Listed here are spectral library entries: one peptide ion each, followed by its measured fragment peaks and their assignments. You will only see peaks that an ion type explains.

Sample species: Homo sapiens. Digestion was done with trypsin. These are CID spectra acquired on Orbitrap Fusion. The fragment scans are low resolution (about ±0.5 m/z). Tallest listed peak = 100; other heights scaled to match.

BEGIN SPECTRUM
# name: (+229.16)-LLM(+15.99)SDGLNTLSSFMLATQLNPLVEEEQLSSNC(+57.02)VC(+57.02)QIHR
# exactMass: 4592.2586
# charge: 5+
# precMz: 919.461
    Peak m/z          int   assignment
     1099.83          100       y18^2+
     1213.38           88       y20^2+
     1156.61           59       y19^2+
     1135.49           32       y29^3+
      885.68           32       y22^3+
      975.42           15           b7
     1141.51           14       b19^2+
      862.43           10           b6
      603.27           10           b3
      863.34            7       b6 13C
     1363.04            7       y23^2+
     1147.76            7   y19-H2O^2+
END SPECTRUM
Certainty: 0.98

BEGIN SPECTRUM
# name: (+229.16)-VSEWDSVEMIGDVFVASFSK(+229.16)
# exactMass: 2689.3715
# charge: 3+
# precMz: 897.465
    Peak m/z          int   assignment
      997.89          100       b16^2+
     1158.52          100       b19^2+
      962.47           81       b15^2+
      463.30           42           y2
     1105.50           38   b18-H2O^2+
      839.14           34       b13^2+
      697.62           34           y4
      376.19           31           y1
      610.59           23           y3
      912.43           20       b14^2+
      703.60           19       b10^2+
     1405.70           14          b10
     1040.97           14       b17^2+
      768.44           14           y5
     1014.60           12           y7
     1406.77           11      b10 13C
     1676.83           10          b13
     1015.74            9       y7 13C
      464.38            7       y2 13C
      377.21            7       y1 13C
     1677.88            7      b13 13C
     1161.58            6           b8
      867.52            6           y6
     1096.63            5       y8-NH3
     1292.72            4           b9
     1097.51            4   y8-NH3 13C
     1162.64            4       b8 13C
      868.47            4       y6 13C
     1293.62            4       b9 13C
END SPECTRUM
Certainty: 0.99

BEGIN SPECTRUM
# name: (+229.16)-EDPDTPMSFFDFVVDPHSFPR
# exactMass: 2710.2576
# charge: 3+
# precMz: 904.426
    Peak m/z          int   assignment
      740.52          100           y6
      787.30           57           b5
      954.52           43           y8
      855.35           35           y7
     1103.82           25       b17^2+
      370.91           23        y6^2+
     1212.00           19 b19-H2O^2+ or b19-NH3^2+
     1053.51           18           y9
      506.36           17           y4
      955.55           16       y8 13C
     1015.38           15           b7
     1249.58           14           b9
      474.18           14           b2
      788.43           14       b5 13C
     1013.71           14       y17^2+
     1315.62           13          y11
      856.38           13       y7 13C
     1016.51           12       b7 13C
     1511.64           12          b11
     1971.93           11          b15
     1512.57           11      b11 13C
     1102.45           11           b8
      686.16           11           b4
     1054.58           11       y9 13C
      829.83           10       b12^2+
     1200.62           10          y10
     1250.57           10       b9 13C
      747.58            9   b11-H2O^2+
     1973.01            8      b15 13C
     1084.40            8       b8-H2O
      837.40            7       y7-H2O
      698.84            7       b10^2+
     1201.72            7      y10 13C
      527.25            6        y9^2+
      820.85            6   b12-H2O^2+
     1316.68            5      y11 13C
      879.31            5       b13^2+
     1220.53            5       b19^2+
     1119.45            5       y19^2+
END SPECTRUM
Certainty: 0.99